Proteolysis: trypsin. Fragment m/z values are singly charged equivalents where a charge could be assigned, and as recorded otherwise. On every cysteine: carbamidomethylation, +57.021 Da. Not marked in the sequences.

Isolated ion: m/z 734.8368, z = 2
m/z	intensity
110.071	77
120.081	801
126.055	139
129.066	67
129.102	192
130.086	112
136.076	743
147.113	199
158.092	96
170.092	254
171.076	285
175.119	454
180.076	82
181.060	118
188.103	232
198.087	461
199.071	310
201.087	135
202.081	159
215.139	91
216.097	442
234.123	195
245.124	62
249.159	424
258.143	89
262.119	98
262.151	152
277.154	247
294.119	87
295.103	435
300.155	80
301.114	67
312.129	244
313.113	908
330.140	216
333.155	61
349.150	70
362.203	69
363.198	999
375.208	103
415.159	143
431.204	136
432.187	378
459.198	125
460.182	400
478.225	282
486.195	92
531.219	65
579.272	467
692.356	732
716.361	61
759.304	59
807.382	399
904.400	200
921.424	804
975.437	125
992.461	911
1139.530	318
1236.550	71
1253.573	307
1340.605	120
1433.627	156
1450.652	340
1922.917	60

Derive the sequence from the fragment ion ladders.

The neutral mass is 1467.659 Da for the 2+ precursor at m/z 734.8368.

y series | from C-terminus | start H2O + H+ (19.018):
y1 175.119: +156.101 = R
y2 262.151: +87.032 = S
y3 363.198: +101.047 = T
y4 478.225: +115.027 = D
y5 579.272: +101.047 = T
y6 692.356: +113.084 = L/I
y7 807.382: +115.026 = D
y8 921.424: +114.042 = N
y9 992.461: +71.037 = A
y10 1139.530: +147.069 = F
y11 1253.573: +114.043 = N
y12 1340.605: +87.032 = S
From: last y ion; to: whole peptide (MH+); difference: 128.06 = Q

b series, read from the N-terminus, starting from a proton (1.007):
b2 216.097: +215.090 = tentatively N + T, or Q + S, order unknown
b3 330.140: +114.043 = N

Peptide matched to the spectrum: QSNFANDLTDTSR, computed mass 1467.659 Da. Note that the steps do not separate L from I.

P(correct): 0.99
What each peak is: 175.119: y1; 262.151: y2; 363.198: y3; 478.225: y4; 579.272: y5; 692.356: y6; 807.382: y7; 921.424: y8; 992.461: y9; 1139.530: y10; 1253.573: y11; 1340.605: y12; 216.097: b2; 330.140: b3; 158.092: y1-NH3; 245.124: y2-NH3; 904.400: y8-NH3; 975.437: y9-NH3; 1236.550: y11-NH3; 198.087: b2-H2O; 199.071: b2-NH3; 312.129: b3-H2O; 313.113: b3-NH3; 459.198: b4-H2O; 460.182: b4-NH3; 531.219: b5-NH3; 759.304: b7-H2O; 188.103: a2; 202.081: internal-SN; 215.139: internal-LT; 234.123: internal-NF-CO; 262.119: internal-NF; 301.114: internal-AND; 333.155: internal-NFA; 349.150: internal-SNF; 120.081: imm F